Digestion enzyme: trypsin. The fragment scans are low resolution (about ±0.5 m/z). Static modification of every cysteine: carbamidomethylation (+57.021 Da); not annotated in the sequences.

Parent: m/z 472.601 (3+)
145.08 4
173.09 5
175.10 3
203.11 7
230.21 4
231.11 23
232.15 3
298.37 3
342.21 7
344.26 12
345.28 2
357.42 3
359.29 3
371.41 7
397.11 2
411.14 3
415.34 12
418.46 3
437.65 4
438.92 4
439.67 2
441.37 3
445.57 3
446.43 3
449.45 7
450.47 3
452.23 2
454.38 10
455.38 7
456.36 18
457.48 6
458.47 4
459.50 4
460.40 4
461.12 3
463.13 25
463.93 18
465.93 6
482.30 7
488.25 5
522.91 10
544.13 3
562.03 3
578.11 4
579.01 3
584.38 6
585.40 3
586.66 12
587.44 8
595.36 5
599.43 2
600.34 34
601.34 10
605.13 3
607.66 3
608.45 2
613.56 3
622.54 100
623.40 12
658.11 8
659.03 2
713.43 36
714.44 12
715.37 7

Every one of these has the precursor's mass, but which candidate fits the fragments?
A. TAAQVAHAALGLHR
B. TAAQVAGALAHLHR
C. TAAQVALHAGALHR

TAAQVAHAALGLHR (A).

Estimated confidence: firm, 99%
Peak labels:
175.10	y1 +R
482.30	y4 +GLH
595.36	y5 +L
522.91	y10^2
586.66	y11^2 +Q
622.54	y12^2 +A
415.34	y12^3
658.11	y13^2 +A
173.09	b2 +TA
454.38	b5-NH3
145.08	a2
344.26	a4